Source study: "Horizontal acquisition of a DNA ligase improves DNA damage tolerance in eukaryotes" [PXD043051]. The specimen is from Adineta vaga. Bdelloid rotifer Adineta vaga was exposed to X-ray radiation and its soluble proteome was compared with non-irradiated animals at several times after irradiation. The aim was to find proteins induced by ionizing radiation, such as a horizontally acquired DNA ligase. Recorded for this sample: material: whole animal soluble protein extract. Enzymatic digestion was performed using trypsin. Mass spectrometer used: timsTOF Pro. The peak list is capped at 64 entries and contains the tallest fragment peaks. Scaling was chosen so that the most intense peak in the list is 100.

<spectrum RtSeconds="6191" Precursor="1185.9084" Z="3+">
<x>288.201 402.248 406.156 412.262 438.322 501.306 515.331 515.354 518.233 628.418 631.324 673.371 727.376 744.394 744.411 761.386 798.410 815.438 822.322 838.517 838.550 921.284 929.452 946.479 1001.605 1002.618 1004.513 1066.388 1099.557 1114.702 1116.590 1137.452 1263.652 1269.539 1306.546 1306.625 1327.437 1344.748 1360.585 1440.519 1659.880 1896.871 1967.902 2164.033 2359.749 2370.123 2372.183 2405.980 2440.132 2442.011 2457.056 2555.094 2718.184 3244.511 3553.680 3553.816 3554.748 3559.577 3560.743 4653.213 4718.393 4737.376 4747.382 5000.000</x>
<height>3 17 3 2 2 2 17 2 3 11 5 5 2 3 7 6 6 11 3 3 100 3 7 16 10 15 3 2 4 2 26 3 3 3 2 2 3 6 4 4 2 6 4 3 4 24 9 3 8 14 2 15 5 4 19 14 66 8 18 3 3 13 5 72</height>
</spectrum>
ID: ILANFNAAMGIFEEMDEADEDDLYPLLLNLR (prob. 0.50); or IIANFNAAMGIFEEMDEADEDDLYPLLLNLR (prob. 0.50)
The I/L forms fit the peaks equally well.
Precursor neutral mass: 3554.703 Da
Interpreted peaks (best match): {"288.201": "y2", "402.248": "y3", "515.331": "y4", "628.418": "y5", "838.550": "y7", "1001.605": "y8", "501.306": "y8^2", "1114.702": "y9", "1344.748": "y11", "1659.880": "y14", "2164.033": "y18", "2440.132": "y20", "412.262": "b4", "673.371": "b6", "744.411": "b7", "815.438": "b8", "946.479": "b9", "1116.590": "b11", "1263.652": "b12", "1896.871": "b17", "1967.902": "b18", "2442.011": "b22", "2555.094": "b23", "2718.184": "b24", "727.376": "b7-NH3", "798.410": "b8-NH3", "929.452": "b9-NH3", "1099.557": "b11-NH3"}